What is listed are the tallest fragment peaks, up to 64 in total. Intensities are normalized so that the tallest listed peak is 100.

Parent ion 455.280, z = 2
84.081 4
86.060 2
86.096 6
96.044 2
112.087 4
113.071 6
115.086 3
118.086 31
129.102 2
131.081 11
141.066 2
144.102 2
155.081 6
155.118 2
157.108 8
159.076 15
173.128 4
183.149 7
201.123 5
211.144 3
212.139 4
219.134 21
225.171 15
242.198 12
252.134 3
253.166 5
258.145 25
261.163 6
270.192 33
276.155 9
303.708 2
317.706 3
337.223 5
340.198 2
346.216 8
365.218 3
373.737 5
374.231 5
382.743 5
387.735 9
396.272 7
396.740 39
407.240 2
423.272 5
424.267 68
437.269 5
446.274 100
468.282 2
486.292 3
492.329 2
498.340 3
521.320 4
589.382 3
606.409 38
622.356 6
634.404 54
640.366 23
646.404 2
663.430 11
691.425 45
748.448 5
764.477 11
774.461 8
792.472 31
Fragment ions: immonium L/I (86.096), immonium R-NH3 (112.087), y1 (118.086), internal GT-CO (131.081), internal GT-H2O (141.066), internal PG (155.081), internal GT (159.076), internal LP-CO (183.149), y2-H2O (201.123), internal LP (211.144), y2 (219.134), a2 (242.198), internal PGP (252.134), b2-NH3 (253.166), y3-H2O (258.145), b5²⁺ (261.163), b2 (270.192), y3 (276.155), b6²⁺ (317.706), b7²⁺ (346.216), internal LPGP (365.218), b8-H2O²⁺ (387.735), a4 (396.272), b8²⁺ (396.740), b4-NH3 (407.240), b4 (424.267), precursor-H2O²⁺ (446.274), y5-H2O (468.282), y5 (486.292), b5 (521.320), a6 (606.409), y7-H2O (622.356), b6 (634.404), y7 (640.366), a7 (663.430), b7 (691.425), a8 (764.477), b8-H2O (774.461), b8 (792.472)
Candidate: RLPGPLGTV, probability 99%
Formula: C41H72N12O11
Theoretical neutral mass: 908.5444 Da
Share of listed intensity explained: 87%
Backbone bonds with an ion: 6 of 8
Protein's organism: Homo sapiens
Residues the ladder does not order: R1-L2, P3-G4

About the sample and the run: Organism of origin: Homo sapiens. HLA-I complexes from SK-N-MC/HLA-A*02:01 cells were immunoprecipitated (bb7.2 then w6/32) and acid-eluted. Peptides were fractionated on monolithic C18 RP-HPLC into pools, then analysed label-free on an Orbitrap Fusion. Sample conditions: run type: fraction series; strain: SK-N-MC expressing HLA-A*02:01; material: cells; health: Ewing sarcoma; treatment: interferon gamma; dose: 100 IU/mL; time: 24 h; extract: HLA class I peptides (bb7.2 immunoprecipitation); fraction: 3. Protease digestion: not performed. The mass spectrometer used was Orbitrap Fusion, with HCD as the fragmentation method.